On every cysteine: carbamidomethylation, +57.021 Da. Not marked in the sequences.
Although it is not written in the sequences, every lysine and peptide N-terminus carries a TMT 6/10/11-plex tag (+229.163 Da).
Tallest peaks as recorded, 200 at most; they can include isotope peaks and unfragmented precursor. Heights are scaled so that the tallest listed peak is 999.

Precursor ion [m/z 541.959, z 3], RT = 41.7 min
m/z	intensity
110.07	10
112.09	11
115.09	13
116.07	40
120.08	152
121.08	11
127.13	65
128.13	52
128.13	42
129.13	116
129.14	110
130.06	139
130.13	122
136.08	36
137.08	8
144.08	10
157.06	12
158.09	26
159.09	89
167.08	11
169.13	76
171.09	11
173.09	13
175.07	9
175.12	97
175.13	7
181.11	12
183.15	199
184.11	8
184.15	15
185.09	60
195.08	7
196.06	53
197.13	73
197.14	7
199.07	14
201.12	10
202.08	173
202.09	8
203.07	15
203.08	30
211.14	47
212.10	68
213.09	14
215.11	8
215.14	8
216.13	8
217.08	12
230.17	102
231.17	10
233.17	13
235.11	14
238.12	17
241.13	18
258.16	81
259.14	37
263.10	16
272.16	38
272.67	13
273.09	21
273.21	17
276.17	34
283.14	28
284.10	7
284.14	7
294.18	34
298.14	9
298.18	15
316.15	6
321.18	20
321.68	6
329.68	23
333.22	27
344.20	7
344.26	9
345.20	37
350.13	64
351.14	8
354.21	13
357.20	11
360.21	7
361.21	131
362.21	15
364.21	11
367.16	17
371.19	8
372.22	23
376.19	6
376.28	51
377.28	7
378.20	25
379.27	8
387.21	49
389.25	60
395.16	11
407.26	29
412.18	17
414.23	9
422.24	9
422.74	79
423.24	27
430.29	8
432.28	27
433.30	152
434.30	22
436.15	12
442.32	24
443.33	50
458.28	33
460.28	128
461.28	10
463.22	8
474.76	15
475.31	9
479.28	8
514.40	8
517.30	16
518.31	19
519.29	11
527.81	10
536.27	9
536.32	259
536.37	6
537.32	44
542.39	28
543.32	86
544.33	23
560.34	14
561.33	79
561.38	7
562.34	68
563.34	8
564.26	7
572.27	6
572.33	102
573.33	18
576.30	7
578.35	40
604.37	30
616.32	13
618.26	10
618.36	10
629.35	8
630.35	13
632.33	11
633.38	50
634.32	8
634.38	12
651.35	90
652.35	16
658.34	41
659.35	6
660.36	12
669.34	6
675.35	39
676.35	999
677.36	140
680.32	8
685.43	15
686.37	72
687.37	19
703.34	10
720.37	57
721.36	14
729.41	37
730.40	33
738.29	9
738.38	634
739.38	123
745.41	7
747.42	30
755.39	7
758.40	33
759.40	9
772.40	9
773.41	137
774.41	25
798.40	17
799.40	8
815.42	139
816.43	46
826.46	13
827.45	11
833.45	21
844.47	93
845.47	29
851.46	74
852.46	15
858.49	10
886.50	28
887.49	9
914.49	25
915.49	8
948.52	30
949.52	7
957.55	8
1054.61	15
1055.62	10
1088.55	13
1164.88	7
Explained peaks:
m/z 175.12: y1
m/z 276.17: y2
m/z 389.25: y3
m/z 536.32: y4
m/z 651.35: y5
m/z 738.38: y6
m/z 851.46: y7
m/z 948.52: y8
m/z 474.76: y8++
m/z 632.33: y11++
m/z 361.21: b1
m/z 460.28: b2
m/z 561.33: b3
m/z 676.35: b4
m/z 773.41: b5
m/z 886.50: b6
m/z 1088.55: b8
m/z 158.09: y1-NH3
m/z 258.16: y2-H2O
m/z 259.14: y2-NH3
m/z 372.22: y3-NH3
m/z 518.31: y4-H2O
m/z 519.29: y4-NH3
m/z 634.32: y5-NH3
m/z 720.37: y6-H2O
m/z 833.45: y7-H2O
m/z 658.34: b4-H2O
m/z 755.39: b5-H2O
m/z 333.22: a1
m/z 432.28: a2
m/z 745.41: a5
m/z 858.49: a6
m/z 175.07: internal-SD-CO
m/z 183.15: internal-PI-CO
m/z 185.09: internal-DP-CO
m/z 197.13: internal-LT-H2O
m/z 199.07: internal-TD-H2O
m/z 201.12: internal-VT
m/z 203.07: internal-SD
m/z 211.14: internal-PI
m/z 213.09: internal-DP
m/z 215.14: internal-LT
m/z 217.08: internal-TD
m/z 235.11: internal-DF-CO
m/z 263.10: internal-DF
m/z 298.14: internal-VTD-H2O
m/z 298.18: internal-PIS
m/z 316.15: internal-VTD
m/z 350.13: internal-SDF
m/z 376.19: internal-DFL
m/z 463.22: internal-ISDF
m/z 112.09: immonium R-NH3
m/z 120.08: immonium F
m/z 230.17: whole tag
m/z 127.13: tag reporter
m/z 128.13: tag reporter
m/z 128.13: tag reporter
m/z 129.13: tag reporter
m/z 129.14: tag reporter
m/z 130.13: tag reporter
m/z 121.08: immonium F 13C
m/z 184.15: internal-PI-CO 13C
m/z 231.17: whole tag 13C
m/z 351.14: internal-SDF 13C
m/z 362.21: b1 13C
m/z 461.28: b2 13C
m/z 537.32: y4 13C
m/z 652.35: y5 13C
m/z 677.36: b4 13C
m/z 739.38: y6 13C
m/z 774.41: b5 13C
m/z 852.46: y7 13C
m/z 887.49: b6 13C
m/z 949.52: y8 13C
Candidates, best first: {"MVTDPISDFLTR": "very strong"}
Modifications: only the fixed ones
Chemical formula: C69[13C]4H119N16[15N]O22S
Calculated mass: 1622.8541 Da
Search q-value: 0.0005
Order not shown by the fragments: none

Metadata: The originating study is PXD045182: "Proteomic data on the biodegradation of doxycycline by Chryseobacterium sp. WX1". Species: Chryseobacterium sp. P567. The protease used was trypsin. Instrument: Orbitrap Exploris 480; fragmentation: HCD.